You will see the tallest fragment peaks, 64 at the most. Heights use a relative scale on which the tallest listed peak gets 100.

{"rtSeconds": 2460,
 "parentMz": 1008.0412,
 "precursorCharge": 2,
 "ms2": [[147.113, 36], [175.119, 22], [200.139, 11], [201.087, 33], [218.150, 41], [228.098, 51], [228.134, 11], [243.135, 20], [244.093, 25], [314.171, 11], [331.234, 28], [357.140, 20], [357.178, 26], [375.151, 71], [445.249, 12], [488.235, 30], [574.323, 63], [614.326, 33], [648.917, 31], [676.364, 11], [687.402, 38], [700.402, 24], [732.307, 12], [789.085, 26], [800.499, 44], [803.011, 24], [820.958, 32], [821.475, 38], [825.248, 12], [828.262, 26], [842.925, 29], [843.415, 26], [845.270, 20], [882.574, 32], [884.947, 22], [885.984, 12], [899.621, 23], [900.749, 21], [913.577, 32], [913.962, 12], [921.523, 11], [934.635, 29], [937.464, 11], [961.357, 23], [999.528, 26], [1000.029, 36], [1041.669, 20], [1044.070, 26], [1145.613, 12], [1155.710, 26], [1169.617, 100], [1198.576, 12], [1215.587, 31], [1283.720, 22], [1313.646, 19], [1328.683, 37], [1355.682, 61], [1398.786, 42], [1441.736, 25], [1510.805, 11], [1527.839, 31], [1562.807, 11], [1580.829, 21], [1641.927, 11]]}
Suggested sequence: SSAELEDQNKLLLNELAK
Probability correct: 99%
Alternatives: n/a
Chemical formula: C86H147N23O32 | Calculated monoisotopic mass: 2014.0582 Da | Mass error: +4.8 ppm | Protein match: Microtubule cross-linking factor 2 (MTCL2, O94964) | Residues: 529-546 | Taxon: Homo sapiens | Measured neutral mass: 2014.068 Da
Marked peaks: y_1+ at 147.113, y_2-H2O+ at 200.139, int AE at 201.087, y_2+ at 218.150, b_3-H2O+ at 228.098, int LN at 228.134, int EL at 243.135, int DQ at 244.093, int AEL at 314.171, y_3+ at 331.234, b_4-H2O+ at 357.140, int LNE at 357.178, b_4+ at 375.151, b_5+ at 488.235, y_5+ at 574.323, y_6+ at 687.402, b_7+ at 732.307, y_14++ at 820.958, b_15++ at 842.925, y_8+ at 913.577, precursor-NH3++ at 999.528, precursor-NH3++ isotope at 1000.029, y_9+ at 1041.669, y_10+ at 1155.710, b_11+ at 1215.587, b_12+ at 1328.683, y_12+ at 1398.786, y_13-NH3+ at 1510.805, y_13+ at 1527.839

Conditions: Derived from Homo sapiens. Sample conditions: strain: HEK293T; material: cells; treatment: paclitaxel (mitotic arrest); time: mitosis; medium: DMEM with 10% fetal bovine serum; extract: anti-FLAG immunoprecipitation, in-gel digest. Digested with trypsin. The measurements used Q Exactive HF as the mass spectrometer and HCD for fragmentation.